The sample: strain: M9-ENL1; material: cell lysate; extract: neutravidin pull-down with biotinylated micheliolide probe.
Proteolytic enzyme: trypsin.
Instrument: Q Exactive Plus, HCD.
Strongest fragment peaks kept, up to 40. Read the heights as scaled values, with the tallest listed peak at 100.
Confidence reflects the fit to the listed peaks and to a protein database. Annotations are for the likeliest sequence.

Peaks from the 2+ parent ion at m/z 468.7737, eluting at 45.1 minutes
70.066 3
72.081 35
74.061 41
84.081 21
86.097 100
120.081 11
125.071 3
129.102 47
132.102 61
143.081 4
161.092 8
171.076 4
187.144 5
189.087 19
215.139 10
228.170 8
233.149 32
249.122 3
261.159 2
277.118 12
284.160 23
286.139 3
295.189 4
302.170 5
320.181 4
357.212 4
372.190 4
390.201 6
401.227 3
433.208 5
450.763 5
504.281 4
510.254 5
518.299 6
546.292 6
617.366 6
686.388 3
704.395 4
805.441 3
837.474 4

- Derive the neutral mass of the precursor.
  935.533 Da = 2 × (m/z − 1.00728).

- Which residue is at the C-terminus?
  It is leucine or isoleucine (L/I).

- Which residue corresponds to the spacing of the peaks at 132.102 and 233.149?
  The difference is 101.047, which corresponds to threonine (T), residue mass 101.048.

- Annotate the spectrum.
  - y1+, 132.102
- y2+, 233.149
- y3+, 320.181
- y7+, 837.474
- b2+, 228.170
- b3+, 357.212
- b4+, 504.281
- b5+, 617.366
- b6+, 704.395
- b7+, 805.441
- y2-H2O+, 215.139
- y3-H2O+, 302.170
- b6-H2O+, 686.388
- int(ST-CO), 161.092
- int(ST-H2O), 171.076
- int(ST), 189.087
- int(EF-CO), 249.122
- int(FL), 261.159
- int(EF), 277.118
- int(EFL-H2O), 372.190
- int(EFL), 390.201
- int(KEFL), 518.299
- imm V, 72.081
- imm T, 74.061
- imm K-NH3, 84.081
- imm L/I, 86.097
- imm F, 120.081

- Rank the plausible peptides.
  VKEFLSTL
Est. probability: 99%